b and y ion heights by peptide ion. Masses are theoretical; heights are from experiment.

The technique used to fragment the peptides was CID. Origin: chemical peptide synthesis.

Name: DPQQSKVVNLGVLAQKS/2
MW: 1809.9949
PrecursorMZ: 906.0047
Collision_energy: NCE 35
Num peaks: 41
341.146 6 b3
362.203 7 y3
408.253 1 y8 2+
433.241 21 y4
465.274 1 y9 2+
469.204 18 b4
498.759 1 b9 2+
546.325 39 y5
555.301 2 b10 2+
556.236 14 b5
564.343 1 y11 2+
583.812 5 b11 2+
628.390 2 y12 2+
633.346 12 b12 2+
645.393 8 y6
671.906 4 y13 2+
684.331 12 b6
689.888 9 b13 2+
702.414 47 y7
725.407 10 b14 2+
735.936 22 y14 2+
783.400 28 b7
799.965 44 y15 2+
815.499 21 y8
848.491 999 y16 2+
853.483 25 b16 2+
882.468 37 b8
929.541 51 y9
996.511 14 b9
1028.610 56 y10
1109.595 36 b10
1127.678 52 y11
1166.616 9 b11
1255.773 21 y12
1265.685 33 b12
1342.805 31 y13
1378.769 27 b13
1449.806 26 b14
1470.864 20 y14
1577.865 17 b15
1598.922 1 y15

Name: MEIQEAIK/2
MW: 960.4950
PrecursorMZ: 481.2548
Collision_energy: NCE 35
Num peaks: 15
147.113 42 y1
260.197 83 y2
261.090 528 b2
331.234 59 y3
351.213 64 y6 2+
374.174 111 b3
415.735 11 y7 2+
460.277 140 y4
502.233 37 b4
588.335 320 y5
631.276 37 b5
701.419 999 y6
702.313 330 b6
815.397 95 b7
830.462 216 y7

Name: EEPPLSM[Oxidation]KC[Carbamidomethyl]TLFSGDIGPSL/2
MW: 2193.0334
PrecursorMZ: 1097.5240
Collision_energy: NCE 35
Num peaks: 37
316.187 6 y3
356.145 5 b3
373.208 45 y4
453.198 10 b4
486.292 73 y5
595.265 2 b10 2+
601.319 7 y6
653.314 36 b6
658.341 55 y7
725.341 41 b12 2+
745.373 91 y8
768.857 46 b13 2+
771.371 34 y14 2+
800.349 10 b7
814.887 8 y15 2+
871.429 44 y16 2+
892.441 175 y9
911.424 81 b16 2+
968.481 999 y18 2+
988.461 56 b18 2+
1005.525 88 y10
1031.977 150 b19 2+
1033.003 46 y19 2+
1088.475 268 b9
1189.523 29 b10
1266.604 30 y12
1302.607 52 b11
1394.698 26 y13
1449.675 58 b12
1536.707 19 b13
1541.734 41 y14
1593.729 22 b14
1628.766 25 y15
1708.756 51 b15
1741.850 8 y16
1821.840 70 b16
1878.861 35 b17

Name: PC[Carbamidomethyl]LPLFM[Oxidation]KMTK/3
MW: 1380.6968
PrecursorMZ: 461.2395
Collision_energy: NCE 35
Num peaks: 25
147.113 64 y1
190.104 6 y3 2+
248.160 86 y2
254.152 22 y4 2+
258.091 342 b2
327.669 110 y5 2+
371.175 432 b3
379.201 168 y3
401.204 353 y6 2+
468.228 261 b4
502.259 62 b8 2+
506.272 602 y8 2+
507.296 267 y4
562.814 611 y9 2+
567.779 123 b9 2+
581.312 804 b5
618.303 179 b10 2+
642.829 999 y10 2+
654.331 405 y5
728.380 235 b6
801.400 265 y6
875.415 55 b7
914.484 32 y7
1003.510 13 b8
1011.537 107 y8

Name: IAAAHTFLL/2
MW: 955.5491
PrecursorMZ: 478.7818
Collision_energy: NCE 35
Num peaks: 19
185.128 186 b2
245.186 175 y2
256.166 23 b3
327.203 9 b4
351.203 18 y6 2+
356.692 78 b7 2+
386.721 23 y7 2+
392.254 23 y3
413.235 618 b8 2+
422.240 50 y8 2+
464.262 78 b5
493.302 16 y4
565.309 26 b6
630.361 21 y5
701.398 49 y6
712.378 539 b7
772.435 621 y7
825.462 999 b8
843.472 121 y8

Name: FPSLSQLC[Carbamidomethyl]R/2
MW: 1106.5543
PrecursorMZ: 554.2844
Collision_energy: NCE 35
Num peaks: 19
175.119 26 y1
245.128 106 b2
332.160 61 b3
332.166 61 y5 2+
335.150 86 y2
388.708 8 y6 2+
432.224 29 y7 2+
445.245 61 b4
448.234 106 y3
480.750 999 y8 2+
532.277 143 b5
576.292 114 y4
660.335 24 b6
663.324 538 y5
773.419 30 b7
776.408 157 y6
863.440 529 y7
933.450 29 b8
960.493 57 y8